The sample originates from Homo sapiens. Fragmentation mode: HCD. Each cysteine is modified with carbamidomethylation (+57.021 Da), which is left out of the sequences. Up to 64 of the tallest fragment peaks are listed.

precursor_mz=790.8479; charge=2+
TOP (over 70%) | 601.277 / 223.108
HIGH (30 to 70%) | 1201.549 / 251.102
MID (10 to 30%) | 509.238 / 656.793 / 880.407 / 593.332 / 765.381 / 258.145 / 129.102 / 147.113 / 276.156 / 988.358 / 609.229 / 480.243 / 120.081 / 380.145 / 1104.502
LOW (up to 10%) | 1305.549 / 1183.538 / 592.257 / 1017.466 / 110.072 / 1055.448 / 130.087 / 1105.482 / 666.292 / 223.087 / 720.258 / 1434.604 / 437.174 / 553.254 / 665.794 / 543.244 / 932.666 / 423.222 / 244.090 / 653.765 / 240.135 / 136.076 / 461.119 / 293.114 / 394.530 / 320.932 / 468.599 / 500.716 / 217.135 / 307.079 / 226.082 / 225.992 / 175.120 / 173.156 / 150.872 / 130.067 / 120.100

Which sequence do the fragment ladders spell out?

The precursor is at m/z 790.8479, its charge is 2+, and its neutral mass is 1579.681 Da.

Starting from water plus a proton (19.018), the y series reads from the C-terminus:
y1 147.113: +128.095 = K
y2 276.156: +129.043 = E
y3 423.222: +147.066 = F
y4 480.243: +57.021 = G
y5 593.332: +113.089 = L/I
y7 765.381: +172.049 = a mass that would fit D + G
y8 880.407: +115.026 = D
y9 1017.466: +137.059 = H
y10 1104.502: +87.036 = S
y11 1201.549: +97.047 = P
Beyond the last y ion, up to the whole peptide (MH+): 379.14 = residues not identified by this step

Reading from the N-terminal end, the b series starts at a proton (1.007):
b2 251.102: +250.095 = a mass that would fit S + Y
b3 380.145: +129.043 = E
b 988.358: +608.213 = residues not identified by this step
b 1305.549: +317.191 = residues not identified by this step
b 1434.604: +129.055 = E
From the last b ion to the whole peptide (MH+, less water): 128.07 = K

So far the sequence reads (250.095 Da)EPSHD(172.049 Da)LGFEK, with masses in place of the unread parts. Leu and Ile weigh the same, so both are written L.

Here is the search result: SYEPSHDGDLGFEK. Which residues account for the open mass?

The gap of 250.095 is SY, calculated 250.095.
The gap of 172.049 is GD, calculated 172.048.
Calculated mass 1579.679 Da; observed 1579.681 Da.

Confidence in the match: 0.99
Identified fragments:
* 110.072 = Imm-H
* 120.081 = Imm-F
* 129.102 = y1-H2O
* 130.087 = y1-NH3
* 136.076 = Imm-Y
* 147.113 = y1
* 223.108 = a2
* 251.102 = b2
* 258.145 = y2-H2O
* 276.156 = y2
* 293.114 = int YE
* 380.145 = b3
* 423.222 = y3
* 437.174 = b8 2+
* 480.243 = y4
* 500.716 = y9-NH3 2+
* 509.238 = y9 2+
* 593.332 = y5
* 601.277 = y11 2+
* 609.229 = int PSHDGD
* 656.793 = y12-H2O 2+
* 665.794 = y12 2+
* 666.292 = y12 2+ isotope
* 765.381 = y7
* 880.407 = y8
* 988.358 = b9
* 1017.466 = y9
* 1104.502 = y10
* 1183.538 = y11-H2O
* 1201.549 = y11
* 1305.549 = b12
* 1434.604 = b13